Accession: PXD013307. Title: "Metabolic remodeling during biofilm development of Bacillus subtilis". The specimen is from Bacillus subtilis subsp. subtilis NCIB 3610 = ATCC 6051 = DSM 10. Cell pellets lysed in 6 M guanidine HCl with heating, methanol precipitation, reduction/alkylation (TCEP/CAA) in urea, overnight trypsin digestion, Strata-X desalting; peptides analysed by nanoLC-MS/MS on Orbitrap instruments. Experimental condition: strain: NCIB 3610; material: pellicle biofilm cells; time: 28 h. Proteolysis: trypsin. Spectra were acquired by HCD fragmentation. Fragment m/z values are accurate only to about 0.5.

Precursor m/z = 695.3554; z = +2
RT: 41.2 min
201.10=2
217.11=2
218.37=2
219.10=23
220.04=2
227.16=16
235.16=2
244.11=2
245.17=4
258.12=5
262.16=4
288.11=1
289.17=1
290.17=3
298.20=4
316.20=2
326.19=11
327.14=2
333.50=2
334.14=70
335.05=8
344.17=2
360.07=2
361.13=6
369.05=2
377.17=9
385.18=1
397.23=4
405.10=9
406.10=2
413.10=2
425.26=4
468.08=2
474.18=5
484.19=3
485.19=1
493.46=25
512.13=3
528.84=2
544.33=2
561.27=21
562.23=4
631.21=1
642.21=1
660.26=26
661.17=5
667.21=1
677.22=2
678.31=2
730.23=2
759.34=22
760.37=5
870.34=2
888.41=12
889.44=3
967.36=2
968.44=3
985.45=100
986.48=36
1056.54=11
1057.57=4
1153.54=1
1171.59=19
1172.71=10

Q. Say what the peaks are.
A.
290.17  y2
361.13  y3
561.27  y5
660.26  y6
759.34  y7
888.41  y8
985.45  y9
493.46  y9++
1056.54  y10
528.84  y10++
1171.59  y11
219.10  b2
334.14  b3
405.10  b4
631.21  b6
968.44  y9-NH3
484.19  b5-H2O
377.17  a4
406.10  b4 M+1
562.23  y5 M+1
661.17  y6 M+1
760.37  y7 M+1
889.44  y8 M+1
986.48  y9 M+1
1057.57  y10 M+1
1172.71  y11 M+1

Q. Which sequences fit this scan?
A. FADAPEVVSLADR [99%]

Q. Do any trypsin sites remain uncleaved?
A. There are none.